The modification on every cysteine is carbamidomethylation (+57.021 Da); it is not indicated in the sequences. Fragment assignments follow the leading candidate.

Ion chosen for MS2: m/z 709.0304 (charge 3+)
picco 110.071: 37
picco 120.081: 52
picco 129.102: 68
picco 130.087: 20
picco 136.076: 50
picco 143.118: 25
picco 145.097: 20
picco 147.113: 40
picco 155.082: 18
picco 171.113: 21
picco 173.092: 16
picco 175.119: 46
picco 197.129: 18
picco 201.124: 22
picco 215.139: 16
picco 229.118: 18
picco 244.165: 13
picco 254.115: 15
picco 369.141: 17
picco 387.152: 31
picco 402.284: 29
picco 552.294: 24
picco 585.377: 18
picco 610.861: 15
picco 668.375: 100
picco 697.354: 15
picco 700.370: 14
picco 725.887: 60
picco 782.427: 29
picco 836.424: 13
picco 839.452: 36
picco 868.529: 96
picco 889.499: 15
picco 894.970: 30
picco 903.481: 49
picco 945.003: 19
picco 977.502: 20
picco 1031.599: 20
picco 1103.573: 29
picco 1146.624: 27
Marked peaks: 175.119 [y1+], 402.284 [y3+], 610.861 [y10++], 668.375 [y11++], 725.887 [y12++], 782.427 [y13++], 839.452 [y14++], 903.481 [y15++], 173.092 [b2+], 894.970 [y15-NH3++], 155.082 [b2-H2O+], 145.097 [a2+], 201.124 [internal LN[+0.9840]-CO], 229.118 [internal LN[+0.9840]], 136.076 [imm(Y)]
Top hit: ATM[+15.9949]QNLN[+0.9840]DRLASYLDKVR
Estimated confidence: near certain, 99%
Elemental formula: C89H149N27O31S
Precursor error: +2.8 ppm
Matched intensity: 44%
Bond coverage: 9 of 17
Protein: Keratin, type I cytoskeletal 17 (KRT17, Q04695)
Location: 86-103
Residues the ladder does not order: A1-T2, R9-D15, K16-V17

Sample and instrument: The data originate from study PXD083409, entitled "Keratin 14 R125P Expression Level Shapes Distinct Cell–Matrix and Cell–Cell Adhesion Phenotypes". The biological source of the sample is Homo sapiens. Recorded for this sample: material: integrin adhesion complexes from keratinocytes; time: 72 h culture; extract: DTBP-crosslinked integrin adhesion complex isolation, in-gel trypsin digestion. The peptides come from proteins digested with trypsin. Instrument = Q Exactive HF.